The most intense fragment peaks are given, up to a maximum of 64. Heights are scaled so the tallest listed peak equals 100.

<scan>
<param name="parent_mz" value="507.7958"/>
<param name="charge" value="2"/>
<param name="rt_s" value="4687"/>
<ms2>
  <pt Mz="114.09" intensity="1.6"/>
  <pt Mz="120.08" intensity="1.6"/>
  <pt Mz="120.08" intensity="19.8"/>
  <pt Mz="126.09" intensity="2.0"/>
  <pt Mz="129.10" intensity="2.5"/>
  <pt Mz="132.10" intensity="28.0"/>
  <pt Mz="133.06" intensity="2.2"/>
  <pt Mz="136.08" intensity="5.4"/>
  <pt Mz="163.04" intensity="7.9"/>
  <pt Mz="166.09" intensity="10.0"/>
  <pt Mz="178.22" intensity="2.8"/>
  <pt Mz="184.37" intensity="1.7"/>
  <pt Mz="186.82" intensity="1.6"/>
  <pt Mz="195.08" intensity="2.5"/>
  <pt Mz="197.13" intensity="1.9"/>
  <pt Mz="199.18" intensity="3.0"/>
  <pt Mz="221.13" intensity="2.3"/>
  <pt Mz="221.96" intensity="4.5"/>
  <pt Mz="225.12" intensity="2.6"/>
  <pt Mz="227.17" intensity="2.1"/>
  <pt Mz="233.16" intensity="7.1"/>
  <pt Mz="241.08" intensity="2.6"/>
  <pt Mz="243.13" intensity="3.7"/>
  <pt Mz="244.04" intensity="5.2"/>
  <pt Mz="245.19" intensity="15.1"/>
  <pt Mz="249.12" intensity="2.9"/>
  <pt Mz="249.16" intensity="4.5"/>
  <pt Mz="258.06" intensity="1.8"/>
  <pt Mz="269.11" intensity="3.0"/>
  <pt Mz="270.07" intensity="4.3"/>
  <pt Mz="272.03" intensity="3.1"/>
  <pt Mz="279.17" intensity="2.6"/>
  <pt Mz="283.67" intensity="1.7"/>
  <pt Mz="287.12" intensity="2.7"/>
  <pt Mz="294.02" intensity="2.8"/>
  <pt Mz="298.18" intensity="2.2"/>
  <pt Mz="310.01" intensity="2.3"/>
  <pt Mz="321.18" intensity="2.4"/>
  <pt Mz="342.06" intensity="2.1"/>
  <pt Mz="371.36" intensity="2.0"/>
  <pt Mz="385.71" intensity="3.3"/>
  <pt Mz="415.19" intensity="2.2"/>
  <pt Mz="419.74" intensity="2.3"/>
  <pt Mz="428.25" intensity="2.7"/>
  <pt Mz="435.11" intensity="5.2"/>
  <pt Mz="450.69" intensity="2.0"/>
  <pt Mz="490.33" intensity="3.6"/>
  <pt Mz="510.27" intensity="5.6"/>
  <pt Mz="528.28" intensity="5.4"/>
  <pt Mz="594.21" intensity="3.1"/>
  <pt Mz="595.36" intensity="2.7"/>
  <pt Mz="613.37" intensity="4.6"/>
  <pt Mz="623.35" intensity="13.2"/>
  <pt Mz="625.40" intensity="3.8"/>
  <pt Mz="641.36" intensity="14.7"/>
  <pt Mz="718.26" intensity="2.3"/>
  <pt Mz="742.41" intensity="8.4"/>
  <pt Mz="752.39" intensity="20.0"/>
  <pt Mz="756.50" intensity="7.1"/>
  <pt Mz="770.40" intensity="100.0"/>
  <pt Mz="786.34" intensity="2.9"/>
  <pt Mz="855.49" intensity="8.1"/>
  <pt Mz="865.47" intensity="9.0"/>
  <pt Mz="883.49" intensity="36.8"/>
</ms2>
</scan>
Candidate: EERLIELL
Estimated confidence: 0.99
Mods: none
Molecular formula: C45H79N11O15
Theoretical neutral mass: 1013.5757 Da
Error: +1.3 ppm
Explained intensity: 66%
From protein: FYVE and coiled-coil domain-containing protein 1 (FYCO1, Q9BQS8)
Location: 1138-1145
Species: Homo sapiens
Neutral mass: 1013.577 Da
Order not fixed by the main ion series: none
Annotated peaks: 114.09 = y1-H2O; 132.10 = y1; 225.12 = IE-H2O internal; 227.17 = y2-H2O; 241.08 = b2-H2O; 243.13 = IE internal; 245.19 = y2; 321.18 = b5^2; 385.71 = b6^2; 415.19 = b3; 510.27 = b4-H2O; 528.28 = b4; 613.37 = a5; 623.35 = b5-H2O; 641.36 = b5; 742.41 = a6; 752.39 = b6-H2O; 756.50 = y6; 770.40 = b6; 855.49 = a7; 865.47 = b7-H2O; 883.49 = b7

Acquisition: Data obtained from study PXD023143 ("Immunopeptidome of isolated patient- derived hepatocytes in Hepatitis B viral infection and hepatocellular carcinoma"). Organism of origin: Homo sapiens. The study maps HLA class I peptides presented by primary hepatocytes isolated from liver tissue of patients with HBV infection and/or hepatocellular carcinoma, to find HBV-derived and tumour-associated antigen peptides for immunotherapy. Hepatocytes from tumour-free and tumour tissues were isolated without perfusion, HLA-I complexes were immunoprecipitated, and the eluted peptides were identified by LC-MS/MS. Conditions of this sample: extract: HLA-I bound peptides (immunoprecipitation). Peptides analyzed as is, no protease digest. Fragmentation was carried out by HCD, with Orbitrap Fusion Lumos as the instrument.